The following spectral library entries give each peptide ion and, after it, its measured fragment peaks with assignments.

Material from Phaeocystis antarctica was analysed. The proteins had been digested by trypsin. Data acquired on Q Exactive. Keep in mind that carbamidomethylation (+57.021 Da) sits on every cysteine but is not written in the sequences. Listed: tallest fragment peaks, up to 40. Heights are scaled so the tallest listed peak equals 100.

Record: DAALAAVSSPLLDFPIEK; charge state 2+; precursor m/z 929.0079
129.101,"29" <y(1)-18>
136.075,"25"
147.112,"9" <y(1)>
159.076,"23" <a(2)>
159.090,"10"
175.118,"26"
183.148,"24" <int. PL-28>
185.128,"26" <int. AL>
187.070,"52" <b(2)>
201.122,"8"
211.143,"24" <int. PL>
213.086,"12"
228.134,"8"
256.163,"26" <int. AAL>
258.107,"100" <b(3)>
258.144,"14" <y(2)-18>
276.153,"8" <y(2)>
327.202,"11" <int. AALA>
329.143,"14"
340.186,"11" <int. PIE>
371.190,"39" <b(4)>
397.204,"11"
400.180,"13"
439.252,"14" <int. PLLD>
442.226,"39" <b(5)>
443.235,"9"
486.289,"85" <y(4)>
493.770,"8"
513.263,"37" <b(6)>
633.356,"46" <y(5)>
748.382,"14" <y(6)>
825.425,"8"
861.471,"12" <y(7)>
910.397,"11"
1071.599,"35" <y(9)>
1158.635,"12" <y(10)>
1245.666,"46" <y(11)>
1344.731,"21" <y(12)>
1415.752,"12"
1486.827,"25"
Match probability: 99%

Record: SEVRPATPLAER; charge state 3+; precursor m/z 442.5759
102.055,"24" <immonium E>
110.071,"49"
112.087,"16" <immonium R-17>
115.087,"23"
120.081,"78"
126.055,"16"
129.102,"100"
130.086,"27"
136.076,"35"
147.112,"27"
154.049,"13"
158.092,"16" <y(1)-17>
169.097,"17"
171.076,"12"
173.128,"19"
175.119,"65" <y(1)>
183.148,"24"
189.086,"40" <a(2)>
191.118,"15"
217.082,"21" <b(2)>
239.149,"13"
246.155,"13"
291.677,"29"
293.170,"19" <y(5)^2>
365.672,"12"
375.197,"44" <y(3)>
472.250,"13" <b(4)>
488.283,"41" <y(4)>
519.275,"12"
553.769,"12"
554.269,"13"
555.325,"25" <y(10)^2>
578.295,"13"
585.333,"47" <y(5)>
612.342,"15" <a(6)>
633.284,"12"
640.345,"18" <b(6)>
697.362,"11"
730.336,"17"
741.381,"16" <b(7)>
Match probability: 99%

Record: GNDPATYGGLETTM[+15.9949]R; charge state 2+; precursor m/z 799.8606
112.050,"9"
129.102,"16"
136.062,"7"
136.075,"32" <immonium Y>
141.102,"16"
147.112,"10"
152.056,"35"
169.097,"41"
172.072,"11" <b(2)>
175.119,"29" <y(1)>
185.091,"7"
226.118,"8"
230.076,"8"
237.123,"8"
242.149,"7"
252.133,"12" <int. PAT-18>
268.216,"9"
269.086,"9" <b(3)-18>
270.071,"10" <b(3)-17>
270.145,"36" <int. PAT>
284.126,"11" <int. DPA>
287.097,"17" <b(3)>
300.154,"12" <int. GLE>
327.127,"9" <int. NDP>
423.201,"11" <y(3)>
460.248,"10" <y(4)-64>
485.271,"9"
524.249,"14" <y(4)>
648.314,"11"
656.814,"10" <y(12)^2>
759.398,"31" <y(7)-64>
816.421,"100" <y(8)-64>
823.391,"15" <y(7)>
880.419,"94" <y(8)>
979.484,"44" <y(9)-64>
1043.482,"47" <y(9)>
1080.534,"39" <y(10)-64>
1144.516,"35"
1151.542,"13"
Match probability: 99%